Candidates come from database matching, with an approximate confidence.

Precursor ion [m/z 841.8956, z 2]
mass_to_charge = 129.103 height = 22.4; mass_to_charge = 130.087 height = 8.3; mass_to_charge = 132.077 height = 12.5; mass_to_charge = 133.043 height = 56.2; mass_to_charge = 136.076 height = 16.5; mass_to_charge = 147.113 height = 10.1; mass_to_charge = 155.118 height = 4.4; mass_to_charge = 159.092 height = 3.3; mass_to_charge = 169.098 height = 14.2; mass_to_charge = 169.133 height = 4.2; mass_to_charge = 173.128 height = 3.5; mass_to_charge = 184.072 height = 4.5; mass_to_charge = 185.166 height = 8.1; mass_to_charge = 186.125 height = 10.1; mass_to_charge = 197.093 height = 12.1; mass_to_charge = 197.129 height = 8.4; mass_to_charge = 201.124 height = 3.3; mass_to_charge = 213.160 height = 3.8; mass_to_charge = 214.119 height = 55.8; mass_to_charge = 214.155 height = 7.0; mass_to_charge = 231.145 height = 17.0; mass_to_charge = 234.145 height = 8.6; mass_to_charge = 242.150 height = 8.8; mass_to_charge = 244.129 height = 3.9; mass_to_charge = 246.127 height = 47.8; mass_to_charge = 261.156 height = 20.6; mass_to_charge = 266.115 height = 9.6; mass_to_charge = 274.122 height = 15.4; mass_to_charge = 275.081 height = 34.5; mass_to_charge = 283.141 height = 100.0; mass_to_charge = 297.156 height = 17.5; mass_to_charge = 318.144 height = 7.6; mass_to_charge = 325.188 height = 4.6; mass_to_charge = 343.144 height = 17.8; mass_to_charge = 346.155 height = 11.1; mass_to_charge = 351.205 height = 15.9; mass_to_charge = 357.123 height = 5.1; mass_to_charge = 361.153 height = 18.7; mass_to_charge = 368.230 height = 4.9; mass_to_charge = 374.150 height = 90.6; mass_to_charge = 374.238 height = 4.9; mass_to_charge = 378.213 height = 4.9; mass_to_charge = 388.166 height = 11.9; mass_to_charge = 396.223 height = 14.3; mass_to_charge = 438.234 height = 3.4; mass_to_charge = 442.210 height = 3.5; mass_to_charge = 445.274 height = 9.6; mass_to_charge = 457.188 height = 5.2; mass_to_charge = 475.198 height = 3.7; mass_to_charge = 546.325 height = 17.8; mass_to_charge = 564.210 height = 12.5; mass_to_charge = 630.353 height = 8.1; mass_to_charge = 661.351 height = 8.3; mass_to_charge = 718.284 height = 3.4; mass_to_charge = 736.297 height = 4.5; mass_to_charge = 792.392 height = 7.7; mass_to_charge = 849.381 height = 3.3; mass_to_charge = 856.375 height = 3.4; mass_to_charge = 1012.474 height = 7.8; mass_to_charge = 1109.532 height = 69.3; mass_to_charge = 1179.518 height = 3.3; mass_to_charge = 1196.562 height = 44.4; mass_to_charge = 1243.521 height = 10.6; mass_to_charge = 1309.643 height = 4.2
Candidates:
* VNC(+57.02)ISPGYMDTALNK (firm)
Elemental formula: C71H115N19O24S2 | Mass error: -2.2 ppm | Matched intensity: 67% | Bonds covered: 12 of 14 | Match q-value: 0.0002 | Source protein: D-arabinitol 2-dehydrogenase (SMACR_06320, A0A8S8ZYX7) | Organism: Sordaria macrospora | Neutral mass: 1681.777 Da | Residues whose order the peaks leave open: V1-N2, G7-Y8
Annotation: {"374.150": "b3", "1109.532": "y10", "133.043": "Imm-C(cam)", "214.119": "b2", "246.127": "internal C(+57.02)I-CO", "1196.562": "y11", "275.081": "internal NC(+57.02)", "129.103": "y1-H2O", "261.156": "y2", "361.153": "internal C(+57.02)IS", "343.144": "internal C(+57.02)IS-H2O", "546.325": "y5", "136.076": "Imm-Y", "274.122": "internal C(+57.02)I", "564.210": "internal PGYMD", "197.093": "b2-NH3", "388.166": "internal NC(+57.02)I", "346.155": "a3", "147.113": "y1", "186.125": "a2", "445.274": "y4", "130.087": "y1-NH3", "661.351": "y6", "1012.474": "y9", "792.392": "y7", "318.144": "internal PGY", "357.123": "b3-NH3", "374.238": "y3", "1309.643": "y12", "244.129": "y2-NH3", "475.198": "internal NC(+57.02)IS", "173.128": "internal IS-CO", "201.124": "internal IS"}

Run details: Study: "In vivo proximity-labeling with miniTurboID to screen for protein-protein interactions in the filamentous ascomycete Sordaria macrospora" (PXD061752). Derived from Sordaria macrospora. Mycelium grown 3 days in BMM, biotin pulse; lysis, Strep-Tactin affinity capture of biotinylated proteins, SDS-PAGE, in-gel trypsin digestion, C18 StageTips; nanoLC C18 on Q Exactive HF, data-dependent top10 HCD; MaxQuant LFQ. Recorded for this sample: material: mycelium, biotin affinity-enriched proteins; medium: Biomalt maize medium. Proteolysis was carried out with trypsin. What were the spectra measured on? Q Exactive HF. Peaks come from MaxQuant's processed lists, in which most multiply charged fragments are given as 1+.